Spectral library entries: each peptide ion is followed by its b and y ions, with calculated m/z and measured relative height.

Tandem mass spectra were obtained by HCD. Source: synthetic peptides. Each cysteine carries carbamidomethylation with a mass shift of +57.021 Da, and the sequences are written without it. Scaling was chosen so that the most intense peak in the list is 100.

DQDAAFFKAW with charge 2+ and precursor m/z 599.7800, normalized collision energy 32
205.097	58	y1
244.093	92	b2
276.134	27	y2
359.120	100	b3
404.229	75	y3
430.157	27	b4
501.194	12	b5
551.298	49	y4
698.366	49	y5
769.403	43	y6
840.440	21	y7
955.467	35	y8
994.463	12	b9

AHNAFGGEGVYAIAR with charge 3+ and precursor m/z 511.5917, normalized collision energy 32
175.119	13	y1
209.103	8	b2
246.156	7	y2
297.174	9	y5^2
323.146	6	b3
359.240	24	y3
392.672	5	b8^2
394.183	11	b4
421.183	2	b9^2
430.277	46	y4
541.252	11	b5
593.341	100	y5
598.273	6	b6
655.295	10	b7
692.409	6	y6
749.430	17	y7
784.337	9	b8
841.359	41	b9
940.427	11	b10
992.516	1	y10

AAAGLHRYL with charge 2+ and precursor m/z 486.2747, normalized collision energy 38
132.102	2	y1
136.074	10	Imm-Y
143.081	73	b2
214.119	7	b3
271.140	10	b4
294.666	42	y4^2
295.165	14	y2
339.196	4	b7^2
351.208	16	y5^2
379.719	20	y6^2
415.238	22	y7^2
450.756	7	y8^2
451.266	36	y3
588.325	100	y4
677.384	2	b7
701.409	19	y5
758.431	80	y6
829.468	73	y7
900.505	10	y8

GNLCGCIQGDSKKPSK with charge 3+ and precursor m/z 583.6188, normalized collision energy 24
147.113	5	y1
172.072	30	b2
285.156	27	b3
331.198	4	y3
337.713	2	y6^2
423.738	3	y8^2
445.186	5	b4
487.767	3	y9^2
544.309	4	y10^2
624.324	7	y11^2
652.835	85	y12^2
732.850	100	y13^2
789.392	40	y14^2
846.468	2	y8
974.527	2	y9

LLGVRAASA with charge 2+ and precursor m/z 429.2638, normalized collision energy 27
177.087	5	y2
227.175	12	b2
284.197	1	b3
372.722	3	y8^2
475.262	3	y5
574.331	3	y6
631.352	100	y7
681.441	4	b7
744.436	21	y8
768.473	2	b8

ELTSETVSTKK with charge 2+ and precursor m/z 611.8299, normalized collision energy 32
147.113	17	y1
243.134	50	b2
275.208	15	y2
344.182	9	b3
376.255	15	y3
396.727	3	y7^2
440.243	21	y8^2
463.287	51	y4
490.767	56	y9^2
547.309	14	y10^2
560.256	2	b5
562.356	26	y5
661.304	1	b6
663.404	65	y6
792.446	39	y7
879.478	72	y8
980.526	100	y9
1076.547	1	b10
1093.610	2	y10

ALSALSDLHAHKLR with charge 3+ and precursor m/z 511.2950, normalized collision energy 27
175.119	5	y1
185.128	13	b2
272.160	4	b3
343.198	2	b4
381.230	1	y6^2
437.772	5	y7^2
495.286	2	y8^2
538.802	15	y9^2
553.357	2	y4
595.344	19	y10^2
624.394	2	y5
630.862	17	y11^2
674.378	100	y12^2
679.383	1	b13^2
730.920	2	y13^2
761.453	6	y6

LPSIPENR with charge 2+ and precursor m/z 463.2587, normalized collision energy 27
211.144	11	b2
258.132	7	y4^2
289.162	6	y2
298.176	17	b3
314.674	2	y5^2
406.717	100	y7^2
411.260	5	b4
418.204	1	y3
515.257	74	y4
628.341	8	y5
715.373	37	y6
812.426	11	y7

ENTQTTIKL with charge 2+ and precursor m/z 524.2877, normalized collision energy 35
132.102	27	y1
244.093	16	b2
260.197	100	y2
345.140	5	b3
373.281	17	y3
474.329	18	y4
575.376	40	y5
703.435	14	y6
804.483	23	y7
916.473	3	b8
918.525	3	y8

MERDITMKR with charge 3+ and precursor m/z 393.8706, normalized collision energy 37
175.119	100	y1
217.631	3	y3^2
261.090	5	b2
266.613	14	b4^2
268.155	5	y4^2
303.214	41	y2
417.191	8	b3
434.254	62	y3
524.782	26	y8^2
532.218	89	b4
535.302	55	y4
645.302	9	b5
648.386	9	y5
746.350	6	b6
763.413	11	y6

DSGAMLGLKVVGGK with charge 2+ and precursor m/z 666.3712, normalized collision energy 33
147.113	14	y1
203.066	9	b2
204.134	14	y2
260.088	42	b3
261.156	63	y3
331.125	93	b4
360.224	39	y4
379.250	4	y8^2
435.792	14	y9^2
459.293	23	y5
462.165	33	b5
501.312	27	y10^2
536.831	14	y11^2
565.342	30	y12^2
575.249	9	b6
587.388	21	y6
608.858	21	y13^2
632.271	7	b7
700.472	13	y7
745.355	6	b8
757.493	100	y8
870.577	56	y9
873.450	1	b9
972.518	9	b10
1001.618	32	y10
1071.587	6	b11
1128.608	1	b12
1129.676	6	y12

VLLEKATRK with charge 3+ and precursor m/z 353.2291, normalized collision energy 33
147.113	6	y1
213.160	11	b2
238.153	4	y4^2
302.200	17	y5^2
303.214	4	y2
366.722	14	y6^2
404.262	16	y3
423.264	27	y7^2
475.299	100	y4
479.806	13	y8^2
603.394	63	y5
732.436	60	y6
845.520	8	y7